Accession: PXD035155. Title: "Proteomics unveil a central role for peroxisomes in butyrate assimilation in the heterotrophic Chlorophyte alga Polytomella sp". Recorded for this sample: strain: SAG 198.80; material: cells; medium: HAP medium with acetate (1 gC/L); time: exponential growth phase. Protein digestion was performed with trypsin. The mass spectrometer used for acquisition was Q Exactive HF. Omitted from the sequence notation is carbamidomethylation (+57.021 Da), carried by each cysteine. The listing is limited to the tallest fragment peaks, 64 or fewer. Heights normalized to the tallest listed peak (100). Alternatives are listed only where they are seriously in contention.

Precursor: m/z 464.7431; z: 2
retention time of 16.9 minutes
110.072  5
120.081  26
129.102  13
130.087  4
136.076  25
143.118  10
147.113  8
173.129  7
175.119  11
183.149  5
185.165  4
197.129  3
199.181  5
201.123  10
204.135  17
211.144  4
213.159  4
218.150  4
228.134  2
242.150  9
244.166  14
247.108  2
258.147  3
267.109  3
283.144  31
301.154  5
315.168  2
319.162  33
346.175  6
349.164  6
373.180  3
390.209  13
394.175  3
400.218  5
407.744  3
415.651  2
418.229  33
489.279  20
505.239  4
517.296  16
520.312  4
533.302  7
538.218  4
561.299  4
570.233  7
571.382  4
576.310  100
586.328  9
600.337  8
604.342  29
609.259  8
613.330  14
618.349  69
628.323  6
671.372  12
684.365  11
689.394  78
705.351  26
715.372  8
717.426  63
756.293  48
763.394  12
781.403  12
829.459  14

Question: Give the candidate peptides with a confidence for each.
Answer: FYTVVN(deam)GK (confidence 99%)

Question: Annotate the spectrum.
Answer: y1 = 147.113 | y2 = 204.135 | y3 = 319.162 | y4 = 418.229 | y5 = 517.296 | y6 = 618.349 | y7 = 781.403 | y1-H2O = 129.102 | y1-NH3 = 130.087 | y4-H2O = 400.218 | y6-H2O = 600.337 | y7-H2O = 763.394 | b3-H2O = 394.175 | a2 = 283.144 | immonium F = 120.081 | immonium Y = 136.076

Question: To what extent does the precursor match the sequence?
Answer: Against the calculated m/z of 464.7424, the error is +1.6 ppm.

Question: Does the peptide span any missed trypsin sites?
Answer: None.

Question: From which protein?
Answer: Limiting CO2-inducible protein B/C beta carbonyic anhydrase domain-containing protein (PPAR00522_LOCUS7207, A0A7S0YBD0, Polytomella parva), residues 312 to 319.

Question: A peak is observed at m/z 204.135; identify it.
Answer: The ion at m/z 204.135 is y2, corresponding to the last 2 residues (GK), charge 1+.